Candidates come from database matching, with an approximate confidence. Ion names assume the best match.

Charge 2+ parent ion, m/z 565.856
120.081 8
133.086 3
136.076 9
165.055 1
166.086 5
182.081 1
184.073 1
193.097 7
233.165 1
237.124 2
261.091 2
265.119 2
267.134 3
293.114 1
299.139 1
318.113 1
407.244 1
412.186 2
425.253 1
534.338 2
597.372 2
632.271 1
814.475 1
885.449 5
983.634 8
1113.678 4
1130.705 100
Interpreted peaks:
y1: 166.086
y4: 534.338
b5: 597.372
b4-NH3^2: 233.165
p: 1130.705
imm F: 120.081
Proposed sequence: RLIVDVIRF
Certainty: 90%
Mods: none; Calculated monoisotopic mass: 1129.6972 Da; Share of listed intensity explained: 67%; Measured neutral mass: 1129.697 Da; Order not shown by the fragments: R1-D5, V6-R8

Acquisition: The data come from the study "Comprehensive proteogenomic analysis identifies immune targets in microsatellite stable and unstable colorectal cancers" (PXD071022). Sample source (organism): Homo sapiens. Digestion enzyme: none used. Which instrument? Orbitrap Ascend.